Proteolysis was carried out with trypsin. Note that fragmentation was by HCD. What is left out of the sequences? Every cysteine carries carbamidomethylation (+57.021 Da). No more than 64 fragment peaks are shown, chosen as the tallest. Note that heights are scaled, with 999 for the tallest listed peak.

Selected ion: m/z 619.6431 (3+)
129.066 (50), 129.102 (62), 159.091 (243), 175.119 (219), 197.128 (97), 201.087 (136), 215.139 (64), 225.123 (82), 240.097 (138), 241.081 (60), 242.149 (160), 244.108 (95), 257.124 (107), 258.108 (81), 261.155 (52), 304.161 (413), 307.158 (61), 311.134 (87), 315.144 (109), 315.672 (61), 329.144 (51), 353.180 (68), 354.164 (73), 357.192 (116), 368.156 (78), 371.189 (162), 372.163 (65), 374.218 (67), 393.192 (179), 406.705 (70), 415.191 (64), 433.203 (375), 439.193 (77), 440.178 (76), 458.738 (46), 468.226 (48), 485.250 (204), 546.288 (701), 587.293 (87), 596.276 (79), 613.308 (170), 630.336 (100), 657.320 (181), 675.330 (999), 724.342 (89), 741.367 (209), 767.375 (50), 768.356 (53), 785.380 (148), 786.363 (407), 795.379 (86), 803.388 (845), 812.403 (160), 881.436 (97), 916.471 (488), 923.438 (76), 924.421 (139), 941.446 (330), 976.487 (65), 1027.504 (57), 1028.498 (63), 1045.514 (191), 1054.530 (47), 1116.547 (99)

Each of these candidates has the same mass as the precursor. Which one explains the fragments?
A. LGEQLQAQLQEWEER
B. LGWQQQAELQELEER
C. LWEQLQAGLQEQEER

Answer: B (LGWQQQAELQELEER). For the b and y ions, the match counts are 3 for A, 17 for B and 3 for C.

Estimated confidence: 0.99
Peaks accounted for: 675.330 is y5, 803.388 is y6, 546.288 is y4, 916.471 is y7, 304.161 is y2, 786.363 is y6-NH3, 433.203 is y3, 941.446 is b8, 159.091 is imm W, 175.119 is y1, 741.367 is b6, 485.250 is b4, 1045.514 is y8, 657.320 is y5-H2O, 393.192 is y6-H2O++, 613.308 is b5, 371.189 is int ELQ, 812.403 is b7, 242.149 is int LQ, 785.380 is y6-H2O, 924.421 is b8-NH3, 240.097 is int QE-H2O, 201.087 is int AE, 357.192 is b3, 315.144 is int WQ, 257.124 is int QQ, 1116.547 is y9, 244.108 is int GW, 724.342 is b6-NH3, 311.134 is int QAE-H2O, 795.379 is b7-NH3, 258.108 is int QE, 596.276 is b5-NH3, 923.438 is b8-H2O, 353.180 is int ELQ-H2O, 372.163 is int GWQ, 415.191 is y3-H2O, 1027.504 is y8-H2O, 329.144 is int QAE, 468.226 is b4-NH3, 1054.530 is b9, 458.738 is y7++